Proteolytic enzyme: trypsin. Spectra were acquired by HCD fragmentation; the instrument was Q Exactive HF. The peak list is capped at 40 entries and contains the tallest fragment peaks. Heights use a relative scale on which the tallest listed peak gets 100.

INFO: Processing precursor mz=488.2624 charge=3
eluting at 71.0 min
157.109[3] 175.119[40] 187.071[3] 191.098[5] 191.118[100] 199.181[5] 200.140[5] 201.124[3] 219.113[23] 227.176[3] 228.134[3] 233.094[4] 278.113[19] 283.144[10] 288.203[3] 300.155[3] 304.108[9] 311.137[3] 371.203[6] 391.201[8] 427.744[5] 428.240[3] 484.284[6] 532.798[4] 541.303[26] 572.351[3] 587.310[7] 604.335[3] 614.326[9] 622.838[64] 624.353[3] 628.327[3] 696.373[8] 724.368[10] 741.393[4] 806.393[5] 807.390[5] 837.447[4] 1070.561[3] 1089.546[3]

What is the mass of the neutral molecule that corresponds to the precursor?
The calculation (m/z − 1.00728) × 3 returns 1461.765 Da.

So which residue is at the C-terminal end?
R (arginine).

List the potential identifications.
AFYNLLHC[Carbamidomethyl]LRR (0.99)

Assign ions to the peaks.
y1-18 (157.109), y1 (175.119), a2 (191.118), LL-28 internal (199.181), NL-28 internal (200.140), b2 (219.113), LL internal (227.176), NL internal (228.134), YN internal (278.113), FY-28 internal (283.144), FY internal (311.137), y5(2+) (371.203), YNL internal (391.201), y6(2+) (427.744), y7(2+) (484.284), y8-17(2+) (532.798), y8(2+) (541.303), y4-17 (587.310), y4 (604.335), y9-17(2+) (614.326), y9(2+) (622.838), y10(2+) (696.373), y5-17 (724.368), y5 (741.393), y6-17 (837.447)